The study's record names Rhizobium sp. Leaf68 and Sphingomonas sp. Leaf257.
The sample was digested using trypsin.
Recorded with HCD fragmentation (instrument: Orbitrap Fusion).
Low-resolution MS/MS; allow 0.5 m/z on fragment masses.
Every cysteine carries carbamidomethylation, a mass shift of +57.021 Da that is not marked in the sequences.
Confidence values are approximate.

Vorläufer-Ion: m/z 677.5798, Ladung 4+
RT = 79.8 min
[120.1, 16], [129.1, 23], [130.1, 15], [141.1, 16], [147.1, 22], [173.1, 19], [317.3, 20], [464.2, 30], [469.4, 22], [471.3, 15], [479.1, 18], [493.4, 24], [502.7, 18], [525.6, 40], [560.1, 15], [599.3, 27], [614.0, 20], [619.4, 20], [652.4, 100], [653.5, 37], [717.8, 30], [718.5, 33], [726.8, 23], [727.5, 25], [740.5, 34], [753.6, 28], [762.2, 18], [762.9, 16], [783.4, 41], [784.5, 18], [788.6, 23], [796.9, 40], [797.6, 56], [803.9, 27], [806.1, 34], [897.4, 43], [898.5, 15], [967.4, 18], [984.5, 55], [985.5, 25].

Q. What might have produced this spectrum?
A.
#1 DNKLQPHEFQGGTASISNMGMFGIK (prob. 0.99)

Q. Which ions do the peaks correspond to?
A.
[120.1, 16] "immonium F", [129.1, 23] "y1-H2O", [130.1, 15] "?", [141.1, 16] "?", [147.1, 22] "y1", [173.1, 19] "?", [317.3, 20] "y3", [464.2, 30] "y4", [469.4, 22] "?", [471.3, 15] "b4", [479.1, 18] "?", [493.4, 24] "?", [502.7, 18] "?", [525.6, 40] "?", [560.1, 15] "?", [599.3, 27] "b5", [614.0, 20] "?", [619.4, 20] "b10++ or y12-H2O++", [652.4, 100] "y6", [653.5, 37] "y6 13C", [717.8, 30] "?", [718.5, 33] "?", [726.8, 23] "b13++ or y15-H2O++", [727.5, 25] "?", [740.5, 34] "?", [753.6, 28] "b14-H2O++", [762.2, 18] "?", [762.9, 16] "?", [783.4, 41] "y7", [784.5, 18] "y7 13C", [788.6, 23] "?", [796.9, 40] "b15-H2O++", [797.6, 56] "?", [803.9, 27] "?", [806.1, 34] "b15++", [897.4, 43] "y8", [898.5, 15] "y8 13C", [967.4, 18] "y9-NH3", [984.5, 55] "y9", [985.5, 25] "y9 13C".

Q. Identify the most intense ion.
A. It is y6 at m/z 652.4: the last 6 residues (GMFGIK), charge 1+.

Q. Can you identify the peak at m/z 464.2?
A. The peak at m/z 464.2 comes from y4, that is, the last 4 residues (FGIK), charge 1+.

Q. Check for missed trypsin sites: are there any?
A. The peptide has 1, after K3.

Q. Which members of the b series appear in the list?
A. b4, b5 and b15.